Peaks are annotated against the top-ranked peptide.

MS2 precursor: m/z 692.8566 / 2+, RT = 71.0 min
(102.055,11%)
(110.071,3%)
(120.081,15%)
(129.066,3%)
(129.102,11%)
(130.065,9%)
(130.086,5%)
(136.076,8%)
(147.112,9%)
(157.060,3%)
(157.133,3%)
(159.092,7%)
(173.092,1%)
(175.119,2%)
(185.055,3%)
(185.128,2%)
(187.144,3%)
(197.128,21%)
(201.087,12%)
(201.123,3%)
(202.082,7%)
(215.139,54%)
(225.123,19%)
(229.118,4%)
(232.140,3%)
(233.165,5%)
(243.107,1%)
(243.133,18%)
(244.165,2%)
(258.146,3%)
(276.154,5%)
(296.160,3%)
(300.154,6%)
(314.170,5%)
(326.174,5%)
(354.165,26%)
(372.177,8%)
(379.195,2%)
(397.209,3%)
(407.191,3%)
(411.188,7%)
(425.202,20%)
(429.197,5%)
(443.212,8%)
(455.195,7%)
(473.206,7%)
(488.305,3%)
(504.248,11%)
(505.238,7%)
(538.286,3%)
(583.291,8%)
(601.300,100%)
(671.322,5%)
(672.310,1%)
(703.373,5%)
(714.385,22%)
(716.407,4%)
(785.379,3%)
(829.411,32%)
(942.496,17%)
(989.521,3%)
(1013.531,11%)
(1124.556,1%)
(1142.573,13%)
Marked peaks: 147.112 (y1), 276.154 (y2), 407.191 (y3), 504.248 (y4), 601.300 (y5), 714.385 (y6), 829.411 (y7), 942.496 (y8), 1013.531 (y9), 1142.573 (y10), 243.133 (b2), 372.177 (b3), 443.212 (b4), 671.322 (b6), 129.102 (y1-H2O), 130.086 (y1-NH3), 258.146 (y2-H2O), 583.291 (y5-H2O), 1124.556 (y10-H2O), 225.123 (b2-H2O), 354.165 (b3-H2O), 425.202 (b4-H2O), 538.286 (b5-H2O), 102.055 (a1), 215.139 (a2), 157.133 (internal AL-CO), 173.092 (internal EA-CO), 185.128 (internal AL), 201.087 (internal EA), 201.123 (internal LD-CO), 229.118 (internal LD), 296.160 (internal IEA-H2O), 300.154 (internal ALD), 314.170 (internal IEA), 429.197 (internal EALD), 455.195 (internal PPME)
What it could be:
1) EIEALDLPPMEK (99%)
PTMs: none; Theoretical neutral mass: 1383.6956 Da; Precursor mass error: +2.2 ppm; Explained intensity: 77%; Bond coverage: 10 of 11; Protein: Beta-ureidopropionase (100113520, A0A7M7G525); Observed mass: 1383.699 Da; Order not fixed by the main ion series: E1-I2

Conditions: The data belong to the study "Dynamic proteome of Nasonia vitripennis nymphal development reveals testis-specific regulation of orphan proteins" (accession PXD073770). The specimen is from Nasonia vitripennis. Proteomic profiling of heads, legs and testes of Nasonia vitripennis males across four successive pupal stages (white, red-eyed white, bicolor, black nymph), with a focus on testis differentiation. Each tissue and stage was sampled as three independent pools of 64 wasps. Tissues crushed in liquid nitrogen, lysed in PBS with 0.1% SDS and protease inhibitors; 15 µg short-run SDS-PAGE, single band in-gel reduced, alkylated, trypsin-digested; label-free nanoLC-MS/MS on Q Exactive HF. Protease for the digest: trypsin. MS used: Q Exactive HF.